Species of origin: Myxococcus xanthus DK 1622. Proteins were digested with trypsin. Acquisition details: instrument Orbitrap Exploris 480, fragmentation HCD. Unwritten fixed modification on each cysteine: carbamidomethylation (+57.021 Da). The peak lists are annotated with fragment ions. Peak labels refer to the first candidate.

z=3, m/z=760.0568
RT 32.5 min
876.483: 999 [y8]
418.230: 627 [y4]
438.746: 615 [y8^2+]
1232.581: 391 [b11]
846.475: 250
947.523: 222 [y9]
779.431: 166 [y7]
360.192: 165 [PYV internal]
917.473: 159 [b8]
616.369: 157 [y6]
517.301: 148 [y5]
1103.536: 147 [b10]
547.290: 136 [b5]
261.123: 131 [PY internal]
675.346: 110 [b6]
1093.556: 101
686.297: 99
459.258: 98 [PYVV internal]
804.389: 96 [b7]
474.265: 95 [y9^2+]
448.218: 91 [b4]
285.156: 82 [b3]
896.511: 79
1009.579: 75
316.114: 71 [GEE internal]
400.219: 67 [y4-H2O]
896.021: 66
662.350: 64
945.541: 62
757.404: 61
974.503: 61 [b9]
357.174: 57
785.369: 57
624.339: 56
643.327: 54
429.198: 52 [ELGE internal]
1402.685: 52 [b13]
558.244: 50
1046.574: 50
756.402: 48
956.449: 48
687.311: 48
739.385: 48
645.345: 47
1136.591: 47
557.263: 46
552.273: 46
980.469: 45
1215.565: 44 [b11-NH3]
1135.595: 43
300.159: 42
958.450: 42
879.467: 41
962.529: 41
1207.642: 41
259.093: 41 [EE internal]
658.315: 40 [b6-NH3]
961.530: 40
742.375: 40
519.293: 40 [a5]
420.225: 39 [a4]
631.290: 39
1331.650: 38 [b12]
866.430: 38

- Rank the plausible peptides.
  VGQYVQELGEEVAPYVVPSSK (confidence 0.99)

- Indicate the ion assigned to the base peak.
  The signal at m/z 876.483 is annotated y8: the last 8 residues (PYVVPSSK), charge 1+.

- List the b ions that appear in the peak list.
  b3, b4, b5, b6, b7, b8, b9, b10, b11, b12 and b13.

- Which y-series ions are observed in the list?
  y4, y5, y6, y7, y8 and y9.